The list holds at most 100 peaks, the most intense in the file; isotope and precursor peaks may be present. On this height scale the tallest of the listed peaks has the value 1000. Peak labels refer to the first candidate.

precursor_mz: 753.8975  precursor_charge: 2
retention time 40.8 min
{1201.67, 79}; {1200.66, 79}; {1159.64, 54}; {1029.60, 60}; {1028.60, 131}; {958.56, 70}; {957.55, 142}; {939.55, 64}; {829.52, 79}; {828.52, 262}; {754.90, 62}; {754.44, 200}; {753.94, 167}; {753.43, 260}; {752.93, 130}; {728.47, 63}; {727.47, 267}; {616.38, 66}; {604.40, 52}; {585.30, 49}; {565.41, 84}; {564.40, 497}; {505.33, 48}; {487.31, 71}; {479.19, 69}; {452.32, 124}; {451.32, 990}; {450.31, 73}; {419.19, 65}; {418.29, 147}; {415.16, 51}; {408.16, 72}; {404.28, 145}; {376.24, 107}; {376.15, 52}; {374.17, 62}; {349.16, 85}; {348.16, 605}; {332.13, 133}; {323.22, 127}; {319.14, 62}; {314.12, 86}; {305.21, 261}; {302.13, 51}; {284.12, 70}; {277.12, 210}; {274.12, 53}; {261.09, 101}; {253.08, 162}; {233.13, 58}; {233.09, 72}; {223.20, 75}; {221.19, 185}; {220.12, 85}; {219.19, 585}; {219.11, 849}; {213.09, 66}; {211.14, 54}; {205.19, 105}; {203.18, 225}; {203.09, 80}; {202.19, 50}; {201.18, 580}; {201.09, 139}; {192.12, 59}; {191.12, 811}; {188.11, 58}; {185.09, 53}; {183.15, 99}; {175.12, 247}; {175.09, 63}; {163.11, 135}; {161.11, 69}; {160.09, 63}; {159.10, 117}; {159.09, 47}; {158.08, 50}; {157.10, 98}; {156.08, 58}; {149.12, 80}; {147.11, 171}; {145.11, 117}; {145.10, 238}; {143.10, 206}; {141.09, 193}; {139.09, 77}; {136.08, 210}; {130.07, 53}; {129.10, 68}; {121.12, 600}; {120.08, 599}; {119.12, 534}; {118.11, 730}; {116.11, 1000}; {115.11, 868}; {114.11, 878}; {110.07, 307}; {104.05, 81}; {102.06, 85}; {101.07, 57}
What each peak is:
ion	m/z
y1 +K(itraq8)	451.32
y2 +I	564.40
y3 +Y	727.47
y4 +T	828.52
y5 +E	957.55
y6 +A	1028.60
y7 +M	1159.64
b2 +AF	219.11
b3 +E	348.16
y5-H2O	939.55
a2	191.12
int(AET-H2O)	284.12
int(AET)	302.13
int(EMA-H2O)	314.12
int(EMA)	332.13
int(FEM)	408.16
Imm-E	102.06
Imm-M	104.05
Imm-Y	136.08
reporter	114.11
reporter	115.11
reporter	116.11
reporter	118.11
reporter	119.12
reporter	121.12
a2 isotope	192.12
b2 isotope	220.12
b3 isotope	349.16
y1 isotope	452.32
y2 isotope	565.41
y3 isotope	728.47
y4 isotope	829.52
y5 isotope	958.56
y6 isotope	1029.60
Match: AFEMAETYIK(itraq8) (0.99)
Elemental formula: C62[13C]7H107N14[15N]O20S
Calculated monoisotopic mass: 1505.7743 Da
Bond coverage: 8 of 9
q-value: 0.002
Source protein: Gelsolin (C7M84_011321, A0A3R7MUZ7)
Location: 680-689
Protein's organism: Penaeus vannamei
Observed mass: 1505.780 Da
Residues whose order the peaks leave open: A1-F2

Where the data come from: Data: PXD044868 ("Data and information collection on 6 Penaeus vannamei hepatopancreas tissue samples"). Source organism: Penaeus vannamei. The sample: material: hepatopancreas; treatment: white spot syndrome virus infection; time: 12 h post infection. Proteins were digested with trypsin. Tandem mass spectra were obtained on Q Exactive HF.